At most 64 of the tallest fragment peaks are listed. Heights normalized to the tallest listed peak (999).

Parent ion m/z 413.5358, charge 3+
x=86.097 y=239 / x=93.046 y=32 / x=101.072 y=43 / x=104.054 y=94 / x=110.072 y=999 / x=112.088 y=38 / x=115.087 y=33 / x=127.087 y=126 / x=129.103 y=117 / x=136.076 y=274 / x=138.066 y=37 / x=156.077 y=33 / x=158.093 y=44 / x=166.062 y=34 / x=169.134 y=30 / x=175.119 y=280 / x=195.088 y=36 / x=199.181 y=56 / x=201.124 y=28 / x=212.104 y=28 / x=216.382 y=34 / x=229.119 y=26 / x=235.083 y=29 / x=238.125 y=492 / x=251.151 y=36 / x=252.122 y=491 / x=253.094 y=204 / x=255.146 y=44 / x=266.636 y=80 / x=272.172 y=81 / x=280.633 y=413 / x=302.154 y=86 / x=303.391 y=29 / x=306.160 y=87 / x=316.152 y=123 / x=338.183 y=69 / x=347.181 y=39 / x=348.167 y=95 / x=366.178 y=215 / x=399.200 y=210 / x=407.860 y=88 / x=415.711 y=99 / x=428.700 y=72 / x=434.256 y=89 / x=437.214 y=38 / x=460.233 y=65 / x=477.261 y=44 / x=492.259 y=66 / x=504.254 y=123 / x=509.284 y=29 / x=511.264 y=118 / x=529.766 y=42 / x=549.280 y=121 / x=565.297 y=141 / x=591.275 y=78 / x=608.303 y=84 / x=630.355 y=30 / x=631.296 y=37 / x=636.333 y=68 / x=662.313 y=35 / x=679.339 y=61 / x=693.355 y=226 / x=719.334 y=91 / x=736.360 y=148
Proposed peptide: HDIHGAMK(carb)MR - good, 90%
Share of listed intensity explained: 59%
Neutral mass: 1237.586 Da
Residues the ladder does not order: H1-D2
Assigned peaks:
175.119: y1
306.160: y2
477.261: y3
608.303: y4
679.339: y5
736.360: y6
437.214: y7^2
253.094: b2
366.178: b3
252.122: b4^2
280.633: b5^2
631.296: b6
316.152: b6^2
158.093: y1-17
460.233: y3-17
591.275: y4-17
662.313: y5-17
719.334: y6-17
428.700: y7-17^2
235.083: b2-18
348.167: b3-18
338.183: a3
407.860: precursor-17^3
195.088: int. HG
201.124: int. DI-28
229.119: int. DI
251.151: int. IH
86.097: imm. L/I
104.054: imm. M
110.072: imm. H
112.088: imm. R-17

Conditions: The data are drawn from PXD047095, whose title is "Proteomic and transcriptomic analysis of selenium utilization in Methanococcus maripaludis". The sample originates from Methanococcus maripaludis. Sample conditions: strain: JJ (DSM 2067); genome: CP026606; material: cells; medium: McSe medium. Digestion: trypsin. The peptide ions were fragmented by HCD; the mass spectrometer was Q Exactive.